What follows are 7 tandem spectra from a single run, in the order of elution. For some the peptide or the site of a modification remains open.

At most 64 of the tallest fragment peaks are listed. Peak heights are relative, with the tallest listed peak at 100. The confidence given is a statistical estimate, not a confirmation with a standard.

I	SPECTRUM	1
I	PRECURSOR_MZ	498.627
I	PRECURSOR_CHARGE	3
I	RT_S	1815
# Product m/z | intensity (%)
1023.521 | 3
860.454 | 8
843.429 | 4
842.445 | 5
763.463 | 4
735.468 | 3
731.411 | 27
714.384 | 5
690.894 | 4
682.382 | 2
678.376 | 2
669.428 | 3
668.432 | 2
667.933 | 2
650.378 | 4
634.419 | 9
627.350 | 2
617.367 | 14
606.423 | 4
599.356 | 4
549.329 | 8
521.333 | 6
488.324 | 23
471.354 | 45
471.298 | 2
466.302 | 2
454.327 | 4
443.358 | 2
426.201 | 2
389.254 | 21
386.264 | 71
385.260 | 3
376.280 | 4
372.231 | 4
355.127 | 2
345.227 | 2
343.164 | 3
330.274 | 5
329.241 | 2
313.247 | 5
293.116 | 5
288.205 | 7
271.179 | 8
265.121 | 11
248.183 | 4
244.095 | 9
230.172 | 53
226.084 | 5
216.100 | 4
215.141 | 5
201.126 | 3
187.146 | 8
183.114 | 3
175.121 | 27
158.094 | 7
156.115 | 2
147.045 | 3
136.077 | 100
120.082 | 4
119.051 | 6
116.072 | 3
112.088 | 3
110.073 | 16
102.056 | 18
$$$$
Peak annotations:
175.121: y1 +R
288.205: y2 +L
389.254: y3 +T
488.324: y4 +V
617.367: y5 +E
731.411: y6 +N
860.454: y7 +E
1023.521: y8 +Y
690.894: y9(2+) +K[TMT6plex]
471.354: b2 +LK[TMT6plex]
634.419: b3 +Y
763.463: b4 +E
158.094: y1-17
271.179: y2-17
372.231: y3-17
471.298: y4-17
599.356: y5-18
714.384: y6-17
842.445: y7-18
843.429: y7-17
682.382: y9-17(2+)
454.327: b2-17
443.358: a2
606.423: a3
735.468: a4
183.114: internal VT-18
187.146: internal TL-28
201.126: internal VT
215.141: internal TL
216.100: internal EN-28
226.084: internal EN-18
244.095: internal EN
265.121: internal YE-28
293.116: internal YE
343.164: internal NEV
521.333: internal K[TMT6plex]Y
650.378: internal K[TMT6plex]YE
102.056: Imm-E
112.088: Imm-R-17
136.077: Imm-Y
230.172: tag ion
First choice: LK[TMT6plex]YENEVTLR (confident)
Matched intensity: 76% | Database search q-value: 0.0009 | Protein match: Keratin, type I cytoskeletal 10 (Krt10, P02535) | Residues the ladder does not order: none

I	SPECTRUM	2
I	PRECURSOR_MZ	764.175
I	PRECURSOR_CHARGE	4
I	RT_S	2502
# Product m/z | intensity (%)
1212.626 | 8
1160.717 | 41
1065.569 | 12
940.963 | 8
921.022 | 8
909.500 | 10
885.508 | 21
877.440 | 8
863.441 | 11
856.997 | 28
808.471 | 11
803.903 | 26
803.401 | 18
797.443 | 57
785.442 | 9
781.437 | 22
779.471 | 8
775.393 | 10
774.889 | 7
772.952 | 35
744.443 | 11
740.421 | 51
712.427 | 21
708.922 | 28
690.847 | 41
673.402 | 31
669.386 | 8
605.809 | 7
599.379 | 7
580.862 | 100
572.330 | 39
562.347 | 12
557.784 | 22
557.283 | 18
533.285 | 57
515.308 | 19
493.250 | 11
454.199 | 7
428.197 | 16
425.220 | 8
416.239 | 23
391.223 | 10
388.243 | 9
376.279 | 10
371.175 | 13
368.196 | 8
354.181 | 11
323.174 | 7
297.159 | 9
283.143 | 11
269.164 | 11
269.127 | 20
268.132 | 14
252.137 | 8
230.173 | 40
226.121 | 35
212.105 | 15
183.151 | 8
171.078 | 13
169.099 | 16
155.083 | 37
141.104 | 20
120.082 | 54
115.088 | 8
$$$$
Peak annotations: none
First choice: no peptide assigned

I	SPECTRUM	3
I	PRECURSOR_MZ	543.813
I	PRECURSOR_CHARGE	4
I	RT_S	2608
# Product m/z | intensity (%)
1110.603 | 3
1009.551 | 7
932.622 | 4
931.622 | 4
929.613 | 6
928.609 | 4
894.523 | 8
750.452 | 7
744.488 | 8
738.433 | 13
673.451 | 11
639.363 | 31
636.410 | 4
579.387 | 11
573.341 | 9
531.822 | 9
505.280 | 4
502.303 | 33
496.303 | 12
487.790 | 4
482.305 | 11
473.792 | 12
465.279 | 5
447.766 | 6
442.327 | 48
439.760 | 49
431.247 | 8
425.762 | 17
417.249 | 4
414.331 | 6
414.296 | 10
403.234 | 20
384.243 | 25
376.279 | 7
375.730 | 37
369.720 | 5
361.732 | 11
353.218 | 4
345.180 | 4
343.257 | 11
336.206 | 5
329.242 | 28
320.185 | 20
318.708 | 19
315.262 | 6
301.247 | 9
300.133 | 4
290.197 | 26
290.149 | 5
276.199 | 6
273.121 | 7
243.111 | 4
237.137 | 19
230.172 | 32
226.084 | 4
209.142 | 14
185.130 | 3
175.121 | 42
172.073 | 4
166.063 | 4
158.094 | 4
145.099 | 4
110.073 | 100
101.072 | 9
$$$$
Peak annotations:
175.121: y1 +R
290.149: y2 +D
403.234: y3 +I
502.303: y4 +V
639.363: y5 +H
320.185: y5(2+)
738.433: y6 +V
369.720: y6(2+)
894.523: y8 +GV
447.766: y8(2+)
1009.551: y9 +N[Deamidated]
505.280: y9(2+)
1110.603: y10 +T
329.242: b1 +[TMT6plex]-V
442.327: b2 +I
579.387: b3 +H
290.197: b3(2+)
636.410: b4 +G
318.708: b4(2+)
750.452: b5 +N
375.730: b5(2+)
439.760: b6(2+) +Q
496.303: b7(2+) +I
531.822: b8(2+) +A
158.094: y1-17
273.121: y2-17
431.247: b6-17(2+)
487.790: b7-17(2+)
573.341: b9-18(2+)
301.247: a1
414.331: a2
172.073: internal GN
185.130: internal IA
209.142: internal VH-28
237.137: internal VH
243.111: internal NQ
300.133: internal GNQ
336.206: internal VVH
101.072: Imm-Q
110.073: Imm-H
230.172: tag ion
First choice: [TMT6plex]-VIHGNQIATN[Deamidated]GVVHVIDR (confident)
Matched intensity: 79% | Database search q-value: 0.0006 | Protein match: Periostin (Postn, Q62009) | Residues the ladder does not order: G11-V12

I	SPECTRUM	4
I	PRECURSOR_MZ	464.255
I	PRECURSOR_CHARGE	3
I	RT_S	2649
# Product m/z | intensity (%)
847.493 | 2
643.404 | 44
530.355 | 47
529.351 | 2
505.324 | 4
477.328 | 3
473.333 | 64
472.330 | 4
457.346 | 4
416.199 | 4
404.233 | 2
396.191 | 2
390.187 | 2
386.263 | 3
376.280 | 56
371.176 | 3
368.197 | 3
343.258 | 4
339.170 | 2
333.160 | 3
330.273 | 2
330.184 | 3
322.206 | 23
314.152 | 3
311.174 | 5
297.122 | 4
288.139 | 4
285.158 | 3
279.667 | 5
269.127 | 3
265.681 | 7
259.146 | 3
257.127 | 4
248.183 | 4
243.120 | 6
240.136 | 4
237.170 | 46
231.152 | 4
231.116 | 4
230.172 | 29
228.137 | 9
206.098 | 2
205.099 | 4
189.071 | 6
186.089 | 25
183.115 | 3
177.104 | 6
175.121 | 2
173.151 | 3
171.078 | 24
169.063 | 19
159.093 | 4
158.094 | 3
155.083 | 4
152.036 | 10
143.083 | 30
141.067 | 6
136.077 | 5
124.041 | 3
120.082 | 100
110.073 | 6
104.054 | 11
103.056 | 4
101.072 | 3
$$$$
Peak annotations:
376.280: y1 +K[TMT6plex]
473.333: y2 +P
237.170: y2(2+)
530.355: y3 +G
265.681: y3(2+)
643.404: y4 +P[Oxidation]
322.206: y4(2+)
847.493: y6 +GF
186.089: b2 +GQ
257.127: b3 +A
314.152: b4 +G
169.063: b2-17
297.122: b4-17
396.191: b5-17
158.094: a2
143.083: internal P[Oxidation]G-28
155.083: internal GP
171.078: internal P[Oxidation]G
177.104: internal GF-28
189.071: internal MG
205.099: internal GF
228.137: internal AGV
288.139: internal GVM
101.072: Imm-Q
104.054: Imm-M
120.082: Imm-F
230.172: tag ion
First choice: GQAGVMGFP[Oxidation]GPK[TMT6plex] (confident)
Matched intensity: 81% | Protein match: Collagen alpha-1(I) chain (Col1a1, P11087) | Residues the ladder does not order: G1-Q2, V5-M6, G7-F8

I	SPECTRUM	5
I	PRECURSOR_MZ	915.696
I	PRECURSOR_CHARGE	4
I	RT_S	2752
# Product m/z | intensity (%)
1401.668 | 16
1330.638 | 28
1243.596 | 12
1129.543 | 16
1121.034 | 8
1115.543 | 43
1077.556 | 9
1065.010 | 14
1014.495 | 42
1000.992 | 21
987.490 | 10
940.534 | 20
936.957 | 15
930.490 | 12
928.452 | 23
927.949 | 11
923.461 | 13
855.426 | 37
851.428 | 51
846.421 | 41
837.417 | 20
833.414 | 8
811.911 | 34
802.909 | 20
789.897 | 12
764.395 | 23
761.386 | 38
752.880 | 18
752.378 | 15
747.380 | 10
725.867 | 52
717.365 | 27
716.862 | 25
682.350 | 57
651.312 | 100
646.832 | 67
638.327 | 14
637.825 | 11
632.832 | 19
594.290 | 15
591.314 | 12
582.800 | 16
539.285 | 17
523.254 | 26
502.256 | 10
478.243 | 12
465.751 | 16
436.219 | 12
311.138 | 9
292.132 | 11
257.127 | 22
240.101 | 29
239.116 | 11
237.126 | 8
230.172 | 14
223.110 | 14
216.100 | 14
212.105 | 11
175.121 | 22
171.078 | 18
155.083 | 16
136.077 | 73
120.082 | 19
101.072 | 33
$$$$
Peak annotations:
175.121: y1 +R
436.219: y4 +SSS
523.254: y5 +S
594.290: y6 +A
651.312: y7 +G
764.395: y8 +L
851.428: y9 +S
1014.495: y10 +Y
1115.543: y11 +T
1243.596: y12 +Q
1330.638: y13 +S
1401.668: y14 +A
930.490: b6
465.751: b6(2+)
1077.556: b7 +F
539.285: b7(2+)
582.800: b8(2+) +S
646.832: b9(2+) +Q
682.350: b10(2+) +A
725.867: b11(2+) +S
761.386: b12(2+) +A
811.911: b13(2+) +T
855.426: b14(2+) +S
936.957: b15(2+) +Y
1000.992: b16(2+) +Q
1065.010: b17(2+) +Q
833.414: y9-18
637.825: b9-18(2+)
716.862: b11-18(2+)
752.378: b12-18(2+)
752.880: b12-17(2+)
802.909: b13-18(2+)
846.421: b14-18(2+)
927.949: b15-18(2+)
928.452: b15-17(2+)
216.100: internal SQ
257.127: internal QQ
292.132: internal YQ
101.072: Imm-Q
120.082: Imm-F
136.077: Imm-Y
230.172: tag ion
638.327: b9-18(2+)+i
717.365: b11-18(2+)+i
First choice: [TMT6plex]-RQESEAFSQASATSYQQQASQTYSLGASSSSR with an M+2 precursor (probable); else [TMT6plex]-RQESEAFSQASATSYQQQ[Deamidated]ASQTYSLGASSSSR with an M+1 precursor (unlikely)
Matched intensity: 81% | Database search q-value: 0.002 | Protein match: Myomesin-1 (Myom1, Q62234) | Residues the ladder does not order: R1-A6

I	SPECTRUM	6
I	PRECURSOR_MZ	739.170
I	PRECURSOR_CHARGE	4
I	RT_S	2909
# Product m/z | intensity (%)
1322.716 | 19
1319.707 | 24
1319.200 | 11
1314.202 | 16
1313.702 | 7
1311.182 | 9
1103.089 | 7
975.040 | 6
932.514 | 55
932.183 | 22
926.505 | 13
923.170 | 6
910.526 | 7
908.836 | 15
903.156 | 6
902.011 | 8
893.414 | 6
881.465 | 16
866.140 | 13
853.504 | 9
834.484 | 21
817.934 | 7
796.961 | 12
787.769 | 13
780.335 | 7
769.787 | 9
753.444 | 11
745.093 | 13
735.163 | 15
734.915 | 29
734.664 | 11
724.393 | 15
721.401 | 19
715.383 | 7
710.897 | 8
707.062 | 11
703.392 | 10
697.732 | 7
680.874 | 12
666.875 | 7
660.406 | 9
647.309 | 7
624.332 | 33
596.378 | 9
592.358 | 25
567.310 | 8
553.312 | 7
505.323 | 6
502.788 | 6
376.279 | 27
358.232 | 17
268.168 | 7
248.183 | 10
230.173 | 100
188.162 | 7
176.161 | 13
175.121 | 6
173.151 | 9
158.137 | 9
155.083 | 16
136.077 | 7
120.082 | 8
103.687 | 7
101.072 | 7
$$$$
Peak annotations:
376.279: y1 +K[TMT6plex]
505.323: y2 +E
592.358: y3 +S
721.401: y4 +E
834.484: y5 +L
596.378: y6(2+) +K[TMT6plex]
660.406: y7(2+) +Q
753.444: y8(2+) +W
796.961: y9(2+) +S
853.504: y10(2+) +L
910.526: y11(2+) +N
975.040: y12(2+) +E
358.232: b1 +[TMT6plex]-Q
647.309: b3 +C[Carbamidomethyl]E
502.788: b4(2+) +K[TMT6plex]
567.310: b5(2+) +E
624.332: b6(2+) +N
680.874: b7(2+) +L
724.393: b8(2+) +S
881.465: b10(2+) +WQ
707.062: b11(3+) +K[TMT6plex]
787.769: b13(3+) +LE
703.392: y4-18
902.011: y11-17(2+)
715.383: b8-18(2+)
734.664: prec-17(4+)
101.072: Imm-Q
230.173: tag ion
734.915: prec-17(4+)+i
735.163: prec-17(4+)+2i
First choice: [TMT6plex]-QC[Carbamidomethyl]EK[TMT6plex]ENLSWQK[TMT6plex]LESEK[TMT6plex] with an M+1 precursor (confident)
Matched intensity: 55% | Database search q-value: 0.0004 | Protein match: Desmoplakin (Dsp, E9Q557) | Residues the ladder does not order: C2-E3

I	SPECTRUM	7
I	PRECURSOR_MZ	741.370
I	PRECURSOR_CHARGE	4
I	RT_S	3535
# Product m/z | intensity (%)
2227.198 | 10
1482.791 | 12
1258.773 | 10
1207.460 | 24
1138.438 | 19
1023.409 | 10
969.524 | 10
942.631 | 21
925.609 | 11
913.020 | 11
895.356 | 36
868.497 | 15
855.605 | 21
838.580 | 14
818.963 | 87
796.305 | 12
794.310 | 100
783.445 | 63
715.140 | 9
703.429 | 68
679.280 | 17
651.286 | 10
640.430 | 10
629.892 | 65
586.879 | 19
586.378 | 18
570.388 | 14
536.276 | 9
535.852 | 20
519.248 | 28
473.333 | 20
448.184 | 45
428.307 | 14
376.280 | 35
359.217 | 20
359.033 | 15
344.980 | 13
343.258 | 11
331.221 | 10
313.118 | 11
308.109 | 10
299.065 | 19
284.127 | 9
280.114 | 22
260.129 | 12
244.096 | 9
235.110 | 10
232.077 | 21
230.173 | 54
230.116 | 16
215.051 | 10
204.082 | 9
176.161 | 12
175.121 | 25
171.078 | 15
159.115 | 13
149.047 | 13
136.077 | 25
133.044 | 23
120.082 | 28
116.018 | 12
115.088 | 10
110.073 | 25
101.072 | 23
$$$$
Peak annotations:
175.121: y1 +R
855.605: y5
428.307: y5(2+)
942.631: y6 +S
535.852: y7(2+) +Q
586.378: y8(2+) +T
1258.773: y9 +S
629.892: y9(2+)
703.429: y10(2+) +F
783.445: y11(2+) +C[Carbamidomethyl]
818.963: y12(2+) +A
868.497: y13(2+) +V
969.524: y15(2+) +DS
359.217: b1 +[TMT6plex]-E
519.248: b2 +C[Carbamidomethyl]
679.280: b3 +C[Carbamidomethyl]
794.310: b4 +D
895.356: b5 +T
1023.409: b6 +Q
1138.438: b7 +D
838.580: y5-17
925.609: y6-17
1207.460: b8-18
331.221: a1
651.286: a3
204.082: internal AC[Carbamidomethyl]-28
230.116: internal TQ
232.077: internal AC[Carbamidomethyl]
235.110: internal FS
244.096: internal QD
280.114: internal C[Carbamidomethyl]F-28
308.109: internal C[Carbamidomethyl]F
101.072: Imm-Q
120.082: Imm-F
133.044: Imm-C(cam)
230.173: tag ion
586.879: y8(2+)+i
First choice: [TMT6plex]-EC[Carbamidomethyl]C[Carbamidomethyl]DTQDSVAC[Carbamidomethyl]FSTQSPLLK[TMT6plex]R with an M+2 precursor (confident)
Matched intensity: 70% | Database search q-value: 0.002 | Protein match: Vitamin D-binding protein (Gc, P21614) | Residues the ladder does not order: P17-K20

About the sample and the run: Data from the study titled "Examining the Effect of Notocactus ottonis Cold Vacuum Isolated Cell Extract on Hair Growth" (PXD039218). Skin proteins extracted, FASP trypsin digestion, TMT 10-plex labelling, basic pH reversed-phase stage-tip fractionation into 12 fractions, LC-MS/MS on Q Exactive. Conditions of this sample: organism: Mus musculus; material: skin; treatment: vehicle (propylene glycol, ethanol, water); time: 1 week; fraction: 4. Peptides were generated by digestion with trypsin. Peptides were fragmented with HCD and the spectra were recorded on Q Exactive.